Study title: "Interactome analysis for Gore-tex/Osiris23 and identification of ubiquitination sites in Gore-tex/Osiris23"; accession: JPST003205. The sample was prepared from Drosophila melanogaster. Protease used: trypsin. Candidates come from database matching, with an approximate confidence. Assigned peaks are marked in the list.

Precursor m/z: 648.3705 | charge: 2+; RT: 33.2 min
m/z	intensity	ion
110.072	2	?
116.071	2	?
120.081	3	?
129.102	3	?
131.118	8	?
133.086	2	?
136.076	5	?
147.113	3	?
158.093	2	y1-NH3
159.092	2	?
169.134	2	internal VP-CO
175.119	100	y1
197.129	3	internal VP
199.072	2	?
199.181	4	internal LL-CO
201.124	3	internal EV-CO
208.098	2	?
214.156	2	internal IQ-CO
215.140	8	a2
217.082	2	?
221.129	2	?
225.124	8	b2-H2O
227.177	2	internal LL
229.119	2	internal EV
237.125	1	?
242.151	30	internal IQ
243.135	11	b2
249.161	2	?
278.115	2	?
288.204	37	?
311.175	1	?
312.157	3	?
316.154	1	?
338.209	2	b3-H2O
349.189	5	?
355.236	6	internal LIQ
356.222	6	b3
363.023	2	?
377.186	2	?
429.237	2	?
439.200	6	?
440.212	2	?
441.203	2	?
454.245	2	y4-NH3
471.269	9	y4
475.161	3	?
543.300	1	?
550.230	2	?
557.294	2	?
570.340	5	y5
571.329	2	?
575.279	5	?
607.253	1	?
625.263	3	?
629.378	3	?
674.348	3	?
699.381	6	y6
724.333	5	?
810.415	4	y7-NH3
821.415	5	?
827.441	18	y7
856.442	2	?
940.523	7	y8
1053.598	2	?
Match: ELLIQEVPAQR
Posterior probability: 0.99
Competing matches: none close
PTMs: none; Theoretical neutral mass: 1294.7245 Da; Bonds covered: 7 of 10; From protein: Precocious dissociation of sisters 5, isoform A (pds5, A1Z8S6); Residues: 812-822; Protein's organism: Drosophila melanogaster; Order taken from the database: E1-L2, P8-Q10